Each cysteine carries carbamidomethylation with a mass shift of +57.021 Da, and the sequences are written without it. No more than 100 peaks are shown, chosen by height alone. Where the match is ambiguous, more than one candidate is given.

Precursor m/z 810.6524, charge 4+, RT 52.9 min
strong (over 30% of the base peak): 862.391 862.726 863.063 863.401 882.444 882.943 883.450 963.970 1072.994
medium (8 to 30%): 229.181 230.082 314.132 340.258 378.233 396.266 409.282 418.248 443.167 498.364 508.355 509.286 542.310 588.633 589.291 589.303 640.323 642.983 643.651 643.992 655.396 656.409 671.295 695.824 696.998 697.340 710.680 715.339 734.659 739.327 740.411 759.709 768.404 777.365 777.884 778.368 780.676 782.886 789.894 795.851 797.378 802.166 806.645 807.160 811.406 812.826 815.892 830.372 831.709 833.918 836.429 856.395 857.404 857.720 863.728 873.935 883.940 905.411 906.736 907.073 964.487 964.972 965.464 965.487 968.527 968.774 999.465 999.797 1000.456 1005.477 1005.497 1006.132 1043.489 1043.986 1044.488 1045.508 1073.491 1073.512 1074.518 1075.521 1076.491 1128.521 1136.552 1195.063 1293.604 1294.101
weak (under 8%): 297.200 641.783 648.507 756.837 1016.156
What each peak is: y5+ = 640.323; y6+ +K = 768.404; y8+ +FC = 1075.521; y12++ = 777.365; y13++ +L = 833.918; y14++ +P = 882.444; y14+++ = 588.633; y15++ +Y = 963.970; y15+++ = 642.983; y16++ +C = 1043.986; y17+++ +G = 715.339; y18++ +Q = 1136.552; y21+++ +PTD = 862.391; y22+++ +E = 905.411; b3+ +ILL = 340.258; b6+ +SVE = 655.396; b9+ +PTD = 968.527; y14-NH3++ = 873.935; b4-H2O+ = 409.282; b5-H2O+ = 508.355; internal PTD = 314.132; y21+++ isotope = 862.726; y21+++ 2nd isotope = 863.063; y21+++ 3rd isotope = 863.401; y14++ isotope = 882.943; y14++ 2nd isotope = 883.450; y16++ isotope = 1044.488
Match: ILLSVEPTDQGCYPLNNHLFCKPCHVK
Conf.: 99%
Also possible: none in contention
Monoisotopic mass: 3238.5726 Da; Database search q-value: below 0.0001; Protein's organism: Homo sapiens; Neutral mass: 3238.580 Da

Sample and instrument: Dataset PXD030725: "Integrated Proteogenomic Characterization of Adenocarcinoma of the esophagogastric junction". Taxonomy: Homo sapiens. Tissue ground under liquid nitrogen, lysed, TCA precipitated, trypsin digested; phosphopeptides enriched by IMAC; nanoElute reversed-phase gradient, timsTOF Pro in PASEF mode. Recorded for this sample: material: esophagogastric junction tissue. Peptides were generated by digestion with trypsin.